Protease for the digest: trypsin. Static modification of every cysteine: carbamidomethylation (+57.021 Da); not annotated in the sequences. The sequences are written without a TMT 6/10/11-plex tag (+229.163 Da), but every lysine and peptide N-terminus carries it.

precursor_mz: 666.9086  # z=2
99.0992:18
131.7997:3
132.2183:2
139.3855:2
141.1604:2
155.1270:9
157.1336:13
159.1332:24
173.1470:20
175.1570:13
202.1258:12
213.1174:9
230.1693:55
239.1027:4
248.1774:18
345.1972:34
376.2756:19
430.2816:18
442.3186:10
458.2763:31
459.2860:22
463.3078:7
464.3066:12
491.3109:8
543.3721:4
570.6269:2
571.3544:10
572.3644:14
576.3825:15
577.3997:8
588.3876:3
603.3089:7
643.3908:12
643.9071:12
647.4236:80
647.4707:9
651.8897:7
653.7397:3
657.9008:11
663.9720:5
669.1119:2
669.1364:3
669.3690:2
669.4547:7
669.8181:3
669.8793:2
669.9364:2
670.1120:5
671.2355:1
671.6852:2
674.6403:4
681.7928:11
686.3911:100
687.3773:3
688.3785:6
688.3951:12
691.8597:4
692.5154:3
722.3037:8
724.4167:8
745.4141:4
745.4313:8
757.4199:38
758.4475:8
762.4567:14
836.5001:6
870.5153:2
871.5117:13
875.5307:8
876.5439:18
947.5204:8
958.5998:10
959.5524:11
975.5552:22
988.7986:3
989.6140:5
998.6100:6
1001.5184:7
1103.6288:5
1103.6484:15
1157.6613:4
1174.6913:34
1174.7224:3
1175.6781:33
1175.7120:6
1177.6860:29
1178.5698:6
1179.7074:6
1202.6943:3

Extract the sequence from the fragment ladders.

Taking the precursor at m/z 666.9086 with its charge of 2+, we get a neutral mass of 1331.803 Da.

y series, C-terminal end first, starting from the mass of water plus a proton (19.018):
y1 376.2756: +357.2578 = K(+229.16)
y2 463.3078: +87.0322 = S
y3 576.3825: +113.0747 = L/I
y4 647.4236: +71.0411 = A
y5 762.4567: +115.0331 = D
y6 875.5307: +113.0740 = L/I
Delta mass, final y ion to intact peptide (MH+): 457.28 = tentatively D + L/I, or E + V, after taking off the terminal +229.16, order unknown

b series, N-terminal end first, starting from the mass of a proton (1.007):
b1 345.1972: +344.1899 = D with the terminal +229.16
b2 458.2763: +113.0791 = L/I
b3 571.3544: +113.0781 = L/I
b4 686.3911: +115.0367 = D
b5 757.4199: +71.0288 = A
b6 870.5153: +113.0954 = L/I
Spacing between the final b ion and MH+ minus water: 444.28 = tentatively K(+229.16) + S, order unknown

The matched peptide is DLLDALSK, calculated mass 1331.807 Da. The ladders do not distinguish L from I.

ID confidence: 0.98
Labelled peaks: 230.1693: tag ion, 345.1972: b1, 376.2756: y1, 430.2816: a2, 458.2763: b2, 463.3078: y2, 543.3721: a3, 571.3544: b3, 576.3825: y3, 647.4236: y4, 657.9008: precursor-H2O++, 686.3911: b4, 745.4313: y5-NH3, 757.4199: b5, 762.4567: y5, 870.5153: b6, 875.5307: y6